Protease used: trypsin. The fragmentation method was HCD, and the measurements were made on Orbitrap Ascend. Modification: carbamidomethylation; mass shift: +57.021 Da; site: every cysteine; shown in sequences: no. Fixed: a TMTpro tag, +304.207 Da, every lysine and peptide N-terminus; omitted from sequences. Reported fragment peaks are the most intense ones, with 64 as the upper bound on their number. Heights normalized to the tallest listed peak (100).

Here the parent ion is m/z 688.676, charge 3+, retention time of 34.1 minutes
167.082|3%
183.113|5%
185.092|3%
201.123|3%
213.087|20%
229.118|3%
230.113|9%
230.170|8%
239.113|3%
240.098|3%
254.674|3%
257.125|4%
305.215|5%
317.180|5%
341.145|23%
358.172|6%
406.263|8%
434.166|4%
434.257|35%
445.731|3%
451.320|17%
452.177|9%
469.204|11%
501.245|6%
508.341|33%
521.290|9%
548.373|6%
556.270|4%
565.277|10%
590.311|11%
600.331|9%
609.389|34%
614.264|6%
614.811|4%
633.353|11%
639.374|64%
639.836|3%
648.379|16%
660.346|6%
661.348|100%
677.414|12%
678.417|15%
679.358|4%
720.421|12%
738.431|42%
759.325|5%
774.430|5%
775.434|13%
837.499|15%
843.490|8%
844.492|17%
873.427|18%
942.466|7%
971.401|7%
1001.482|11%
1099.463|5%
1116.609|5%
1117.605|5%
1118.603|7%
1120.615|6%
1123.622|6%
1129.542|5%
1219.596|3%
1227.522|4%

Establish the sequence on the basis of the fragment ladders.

The precursor's neutral mass is 2063.006 Da, given m/z 688.676 and charge 3+.

Take water plus a proton (19.018) as the start and read the y series from the C-terminus:
y1 451.320: +432.302 = K(+304.21)
y2 508.341: +57.021 = G
y3 609.389: +101.048 = T
y4 738.431: +129.042 = E
y5 837.499: +99.068 = V
Step from the last y ion to MH+: 1226.51 = residues left unassigned

Starting from a proton (1.007), the b series reads from the N-terminus:
b1 406.263: +405.256 = T with the terminal +304.21
b2 521.290: +115.027 = D
b ion 759.325: +238.035 = residues left unassigned
b ion 971.401: +212.076 = a gap that may be D + P (this step gives no order)
b ion 1099.463: +128.062 = Q
b ion 1227.522: +128.059 = Q

What the steps support is TD<238.035><212.076>QQVETGK; they leave the rest open.

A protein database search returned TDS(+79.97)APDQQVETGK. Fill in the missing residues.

- S(+79.97)A: calculated 238.035, observed 238.035
- PD: calculated 212.080, observed 212.076
Peptide mass: 2063.007 Da (calculated).

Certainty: 99%
Fragment assignments: 185.09 -> PD-CO internal | 201.12 -> VE-CO internal | 213.09 -> PD internal | 229.12 -> VE internal | 254.67 -> y2 2+ | 257.13 -> QQ internal | 305.22 -> tag ion | 341.15 -> PDQ internal | 406.26 -> b1 | 451.32 -> y1 | 469.20 -> PDQQ internal | 508.34 -> y2 | 521.29 -> b2 | 590.31 -> b3-H3PO4 | 609.39 -> y3 | 661.35 -> b4-H3PO4 | 720.42 -> y4-H2O | 738.43 -> y4 | 759.33 -> b4 | 837.50 -> y5 | 873.43 -> b6-H3PO4 | 971.40 -> b6 | 1001.48 -> b7-H3PO4 | 1099.46 -> b7 | 1129.54 -> b8-H3PO4 | 1227.52 -> b8